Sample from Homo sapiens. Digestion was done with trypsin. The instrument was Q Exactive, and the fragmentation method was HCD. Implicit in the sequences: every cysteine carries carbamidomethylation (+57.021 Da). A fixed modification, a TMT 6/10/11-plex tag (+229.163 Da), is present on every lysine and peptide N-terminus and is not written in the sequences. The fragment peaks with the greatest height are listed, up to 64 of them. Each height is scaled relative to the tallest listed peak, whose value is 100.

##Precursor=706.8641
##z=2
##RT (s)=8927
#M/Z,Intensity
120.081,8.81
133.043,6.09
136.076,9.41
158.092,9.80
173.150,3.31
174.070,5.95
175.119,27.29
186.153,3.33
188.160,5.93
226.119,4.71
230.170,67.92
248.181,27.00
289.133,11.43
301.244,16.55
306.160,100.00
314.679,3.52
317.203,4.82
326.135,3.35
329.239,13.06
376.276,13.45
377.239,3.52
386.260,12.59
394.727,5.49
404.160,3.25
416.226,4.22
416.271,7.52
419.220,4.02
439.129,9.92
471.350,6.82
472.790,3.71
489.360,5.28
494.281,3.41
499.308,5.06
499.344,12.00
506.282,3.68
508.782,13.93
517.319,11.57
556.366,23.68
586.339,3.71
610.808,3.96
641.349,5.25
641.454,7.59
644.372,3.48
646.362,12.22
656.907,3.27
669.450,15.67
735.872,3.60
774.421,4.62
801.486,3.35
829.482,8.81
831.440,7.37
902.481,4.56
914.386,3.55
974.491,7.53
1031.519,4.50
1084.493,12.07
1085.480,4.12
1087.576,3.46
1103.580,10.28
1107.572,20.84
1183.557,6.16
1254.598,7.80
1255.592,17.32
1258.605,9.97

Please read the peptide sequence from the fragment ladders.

Since the precursor at m/z 706.8641 has charge 2+, its neutral mass is 1411.714 Da.

The y series goes from the C-terminus, and its starting value is water plus a proton (19.018):
y1 175.119: +156.101 = R
y2 306.160: +131.041 = M
y(n) 914.386: +608.226 = a gap of unknown composition
y(n) 1084.493: +170.107 = perhaps A + V, or G + L/I (order unknown)
The gap from the last y ion to the whole peptide (MH+) is 328.23, which corresponds to V with the terminal +229.16

b ladder as read from the N-terminus, with a proton (1.007) as the base:
b1 329.239: +328.232 = V with the terminal +229.16
b2 386.260: +57.021 = G
b3 499.344: +113.084 = L/I
b4 556.366: +57.022 = G
b5 669.450: +113.084 = L/I
b6 829.482: +160.032 = C(+57.02)
b8 1107.572: +278.090 = perhaps D + Y, or F + M, or M + M(+15.99) (order unknown)
Whole peptide (MH+, less water) minus the last b ion: 287.14 = perhaps M + R, or T + W (order unknown)

Together the steps give VGLGLC[gap 278.090]MR, with each open stretch written as its mass. Any L could be I.

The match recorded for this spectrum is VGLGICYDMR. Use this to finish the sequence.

YD weighs 278.090, for the gap of 278.090.
Its calculated mass is 1411.715 Da, and the precursor gives 1411.714.

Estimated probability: 99%
Peak labels: {"y1": 175.12, "y2": 306.16, "y7": 914.39, "y9": 1084.49, "b1": 329.24, "b2": 386.26, "b3": 499.34, "b4": 556.37, "b5": 669.45, "b6": 829.48, "b8": 1107.57, "y1-17": 158.09, "y2-17": 289.13, "y3-17": 404.16, "a1": 301.24, "a3": 471.35, "a5": 641.45, "a6": 801.49, "CYD internal": 439.13, "imm. C(cam)": 133.04, "imm. Y": 136.08, "tag ion": 230.17}